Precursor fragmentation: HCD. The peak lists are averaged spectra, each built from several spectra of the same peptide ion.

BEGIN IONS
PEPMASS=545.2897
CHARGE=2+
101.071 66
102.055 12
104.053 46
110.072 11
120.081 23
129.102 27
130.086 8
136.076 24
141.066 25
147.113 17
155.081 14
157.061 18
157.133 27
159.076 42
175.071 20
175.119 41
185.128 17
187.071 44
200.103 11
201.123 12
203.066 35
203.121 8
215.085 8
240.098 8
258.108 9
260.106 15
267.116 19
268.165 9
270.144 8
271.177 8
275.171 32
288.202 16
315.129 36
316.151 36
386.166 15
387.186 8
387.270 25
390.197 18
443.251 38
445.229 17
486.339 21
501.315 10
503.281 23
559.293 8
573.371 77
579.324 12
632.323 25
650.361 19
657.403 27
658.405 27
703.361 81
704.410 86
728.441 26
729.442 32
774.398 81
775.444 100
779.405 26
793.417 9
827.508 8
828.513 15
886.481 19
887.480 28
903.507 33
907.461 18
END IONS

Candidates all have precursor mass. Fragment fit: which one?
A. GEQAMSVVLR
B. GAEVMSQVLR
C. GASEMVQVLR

A, namely GEQAMSVVLR. The matched b and y ions number 11 for A, 4 for B and 3 for C.

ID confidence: 99%
Annotation: 101.071 immonium Q | 102.055 immonium E | 104.053 immonium M | 159.076 a2 | 175.119 y1 | 187.071 b2 | 271.177 y2-NH3 | 288.202 y2 | 315.129 b3 | 386.166 b4 | 387.270 y3 | 443.251 y8-H2O++ | 486.339 y4 | 573.371 y5 | 704.410 y6 | 775.444 y7 | 886.481 y8-NH3 | 903.507 y8